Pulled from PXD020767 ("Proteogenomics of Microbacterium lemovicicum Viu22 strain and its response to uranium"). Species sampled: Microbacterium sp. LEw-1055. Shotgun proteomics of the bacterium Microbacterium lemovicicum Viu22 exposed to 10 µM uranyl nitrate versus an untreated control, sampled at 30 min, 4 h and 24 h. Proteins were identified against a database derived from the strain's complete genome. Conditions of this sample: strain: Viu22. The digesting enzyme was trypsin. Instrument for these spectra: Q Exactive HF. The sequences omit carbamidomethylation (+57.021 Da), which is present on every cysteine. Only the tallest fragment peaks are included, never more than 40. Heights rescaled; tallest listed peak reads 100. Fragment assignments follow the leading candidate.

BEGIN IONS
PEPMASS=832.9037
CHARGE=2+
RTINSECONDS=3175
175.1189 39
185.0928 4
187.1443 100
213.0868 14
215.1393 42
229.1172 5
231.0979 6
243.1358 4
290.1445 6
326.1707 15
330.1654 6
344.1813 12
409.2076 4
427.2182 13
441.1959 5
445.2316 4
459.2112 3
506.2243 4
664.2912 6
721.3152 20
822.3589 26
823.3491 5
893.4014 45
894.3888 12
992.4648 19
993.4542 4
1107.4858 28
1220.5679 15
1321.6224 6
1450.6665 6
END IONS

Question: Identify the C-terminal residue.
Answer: R = arginine.

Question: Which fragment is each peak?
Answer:
- y1, 175.12
- a2, 187.14
- internal ET-H2O, 213.09
- b2, 215.14
- internal LD, 229.12
- internal ET, 231.10
- internal IE, 243.14
- y2, 290.14
- b3-H2O, 326.17
- internal TLD, 330.17
- b3, 344.18
- b4-H2O, 427.22
- b4, 445.23
- internal ETLD, 459.21
- y4, 506.22
- y6, 664.29
- y7, 721.32
- y8, 822.36
- y9, 893.40
- y10, 992.46
- y11, 1107.49
- y12, 1220.57
- y13, 1321.62
- y14, 1450.67

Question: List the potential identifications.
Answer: TIETLDVATGGTSEDR
Match probability: 99%